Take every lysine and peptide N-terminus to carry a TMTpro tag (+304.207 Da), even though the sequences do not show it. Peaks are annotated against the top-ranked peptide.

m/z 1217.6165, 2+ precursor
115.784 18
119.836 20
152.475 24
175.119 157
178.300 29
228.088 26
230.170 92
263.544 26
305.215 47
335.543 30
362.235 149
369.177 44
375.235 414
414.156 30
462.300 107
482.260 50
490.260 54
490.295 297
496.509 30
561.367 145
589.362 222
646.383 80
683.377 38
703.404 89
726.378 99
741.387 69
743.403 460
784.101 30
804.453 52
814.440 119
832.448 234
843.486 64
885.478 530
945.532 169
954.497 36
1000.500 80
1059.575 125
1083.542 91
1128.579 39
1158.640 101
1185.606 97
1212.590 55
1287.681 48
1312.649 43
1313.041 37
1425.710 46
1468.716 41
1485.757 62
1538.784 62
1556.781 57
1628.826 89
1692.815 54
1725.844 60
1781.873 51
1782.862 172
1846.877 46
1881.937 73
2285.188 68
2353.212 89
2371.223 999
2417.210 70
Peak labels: y1 175.119, whole tag 305.215, b1 362.235, int PGVD 369.177, y3 375.235, a2 462.300, int PGVDL 482.260, y4 490.260, b2 490.295, a3 561.367, b3 589.362, b4 646.383, b5 703.404, y7-NH3 726.378, y7 743.403, a6 804.453, y8 814.440, b6 832.448, y9 885.478, b7 945.532, y10 1000.500, b8 1059.575, y11-CH4SO 1083.542, b9 1158.640, parent-CH4SO^2 1185.606, y12-CH4SO 1212.590, b10 1287.681, b12-CH4SO 1485.757, y15-CH4SO 1538.784, b13-CH4SO 1556.781, y18-CH4SO 1781.873
Match: GQVGGEINVEM[+15.9949]DAAPGVDLSR
Conf.: 0.99
PTMs: oxidation on M11 | Formula: C95[13C]7H169N27[15N]2O37S | Precursor error: +2.2 ppm | Bonds covered: 17 of 20 | Observed mass: 2433.218 Da | Residues whose order the peaks leave open: P15-V17, L19-S20

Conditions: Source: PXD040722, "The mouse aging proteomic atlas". Organism: Mus musculus. Conditions of this sample: strain: C57BL/6J; genotype: wild type; mixed in run: ages 6, 15, 24 and 30 months. Digestion of the proteins employed trypsin. The experiment used Orbitrap Fusion Lumos as its mass spectrometer.